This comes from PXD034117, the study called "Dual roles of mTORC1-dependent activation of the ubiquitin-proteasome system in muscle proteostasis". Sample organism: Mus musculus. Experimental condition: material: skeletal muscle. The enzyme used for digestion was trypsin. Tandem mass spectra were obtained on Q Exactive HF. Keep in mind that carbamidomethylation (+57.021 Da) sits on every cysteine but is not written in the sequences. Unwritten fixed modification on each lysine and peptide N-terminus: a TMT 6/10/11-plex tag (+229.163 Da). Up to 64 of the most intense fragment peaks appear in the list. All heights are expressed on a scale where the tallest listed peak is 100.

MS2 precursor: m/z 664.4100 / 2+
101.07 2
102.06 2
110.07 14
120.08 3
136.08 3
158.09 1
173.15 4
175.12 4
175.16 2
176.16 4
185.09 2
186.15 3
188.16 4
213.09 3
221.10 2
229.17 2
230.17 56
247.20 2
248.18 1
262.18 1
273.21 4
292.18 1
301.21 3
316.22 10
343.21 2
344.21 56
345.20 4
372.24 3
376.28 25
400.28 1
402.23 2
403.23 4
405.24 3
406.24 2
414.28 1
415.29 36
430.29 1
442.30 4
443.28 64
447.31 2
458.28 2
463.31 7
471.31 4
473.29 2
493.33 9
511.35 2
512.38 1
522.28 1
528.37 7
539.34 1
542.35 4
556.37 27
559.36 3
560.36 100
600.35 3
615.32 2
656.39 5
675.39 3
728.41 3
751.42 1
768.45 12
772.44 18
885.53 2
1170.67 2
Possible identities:
1. NVIPDPSK | 0.90
Molecular formula: C54[13C]8H104N12[15N]2O17 | Monoisotopic mass: 1326.7913 Da | Precursor mass error: +10.6 ppm | From protein: N(4)-(beta-N-acetylglucosaminyl)-L-asparaginase (Aga, Q64191) | Location: 170-177 | Observed mass: 1326.805 Da | Order taken from the database: none
Fragment assignments:
y3	560.36
b2	443.28
tag ion	230.17
b1	344.21
a2	415.29
b3	556.37
y1	376.28
y5	772.44
b5	768.45
a1	316.22
a3	528.37
y2	463.31
y3-H2O	542.35
int. PD	213.09
y4	675.39
y6	885.53
int. PS	185.09
b5-NH3	751.42
b3-NH3	539.34